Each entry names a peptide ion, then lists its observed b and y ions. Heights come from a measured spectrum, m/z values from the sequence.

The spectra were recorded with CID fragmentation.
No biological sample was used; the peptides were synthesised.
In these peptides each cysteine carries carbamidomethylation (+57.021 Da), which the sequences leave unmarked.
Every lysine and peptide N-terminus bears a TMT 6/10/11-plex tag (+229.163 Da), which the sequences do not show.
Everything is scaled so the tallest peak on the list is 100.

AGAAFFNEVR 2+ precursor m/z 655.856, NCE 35
-----
274.19[53] <y2>
301.21[10] <b1>
358.23[8] <b2>
403.23[2] <y3>
429.27[15] <b3>
500.30[25] <b4>
517.27[3] <y4>
664.34[5] <y5>
794.44[23] <b6>
811.41[14] <y6>
882.45[16] <y7>
908.48[18] <b7>
953.48[7] <y8>
1010.51[33] <y9>
1037.53[100] <b8>
1136.59[21] <b9>
-----

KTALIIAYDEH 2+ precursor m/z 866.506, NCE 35
-----
285.12[3] <y2>
400.15[6] <y3>
493.34[15] <b5^2>
549.89[23] <b6^2>
563.21[9] <y4>
585.40[36] <b7^2>
587.43[4] <b1>
634.25[14] <y5>
666.94[13] <b8^2>
688.48[5] <b2>
724.45[86] <b9^2>
747.33[10] <y6>
759.51[6] <b3>
788.97[100] <b10^2>
872.60[10] <b4>
973.50[2] <y8>
985.68[29] <b5>
1044.54[2] <y9>
1098.77[30] <b6>
1145.58[2] <y10>
1169.80[19] <b7>
1332.87[11] <b8>
1447.89[17] <b9>
1576.94[27] <b10>
-----

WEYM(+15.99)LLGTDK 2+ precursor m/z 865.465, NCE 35
-----
376.28[100] <y1>
545.29[50] <b2>
649.37[67] <y4>
708.36[33] <b3>
762.46[33] <y5>
875.54[17] <y6>
968.47[17] <b5>
1081.56[33] <b6>
1185.64[17] <y8>
1354.66[50] <b9>
-----